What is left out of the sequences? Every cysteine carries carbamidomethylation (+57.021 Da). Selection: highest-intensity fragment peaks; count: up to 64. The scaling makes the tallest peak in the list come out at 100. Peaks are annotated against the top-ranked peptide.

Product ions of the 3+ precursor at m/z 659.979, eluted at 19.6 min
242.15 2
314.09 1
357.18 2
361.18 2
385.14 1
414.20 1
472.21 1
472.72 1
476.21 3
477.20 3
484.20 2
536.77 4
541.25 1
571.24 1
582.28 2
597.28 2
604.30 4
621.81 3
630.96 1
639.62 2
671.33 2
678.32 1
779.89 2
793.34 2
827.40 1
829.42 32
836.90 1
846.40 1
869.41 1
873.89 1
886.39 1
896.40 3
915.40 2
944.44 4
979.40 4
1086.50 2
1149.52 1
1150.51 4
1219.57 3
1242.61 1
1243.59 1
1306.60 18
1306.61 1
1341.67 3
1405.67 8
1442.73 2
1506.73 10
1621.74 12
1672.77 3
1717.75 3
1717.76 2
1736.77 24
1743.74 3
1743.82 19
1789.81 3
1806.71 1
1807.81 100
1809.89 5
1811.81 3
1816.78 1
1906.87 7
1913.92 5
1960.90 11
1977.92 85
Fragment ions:
361.18: y3 +ADR
476.21: y4 +D
604.30: y5 +K
829.42: y7 +PQ
944.44: y8 +D
472.72: y8++
536.77: y9++ +K
1219.57: y10 +M[Oxidation]
1306.60: y11 +S
1405.67: y12 +V
1506.73: y13 +T
1621.74: y14 +D
1736.77: y15 +D
1807.81: y16 +A
1906.87: y17 +V
242.15: b3 +AVA
357.18: b4 +D
472.21: b5 +D
1149.52: b11
1242.61: y11-CH4SO
1341.67: y12-CH4SO
1442.73: y13-CH4SO
1672.77: y15-CH4SO
1743.82: y16-CH4SO
1789.81: y16-H2O
1977.92: parent
Peptide: AVADDTVSM[Oxidation]KDPQKDADR (99%)
Molecular formula: C79H132N24O33S | Monoisotopic mass: 1976.9109 Da | Backbone bonds with an ion: 14 of 17 | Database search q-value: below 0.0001 | Protein: Ubiquinol-cytochrome c reductase iron-sulfur subunit (CCNA_00505, A0A0H3C5K1) | Residues: 94-111 | Observed mass: 1976.915 Da | Order not fixed by the main ion series: P12-Q13, A16-R18

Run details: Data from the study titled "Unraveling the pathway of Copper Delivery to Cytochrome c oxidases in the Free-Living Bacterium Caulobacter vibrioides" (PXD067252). The sample analysed here came from Caulobacter vibrioides NA1000. Experimental condition: strain: NA1000; material: whole cells. Enzymatic digestion was performed using trypsin. Measurements were performed with timsTOF Pro as the instrument.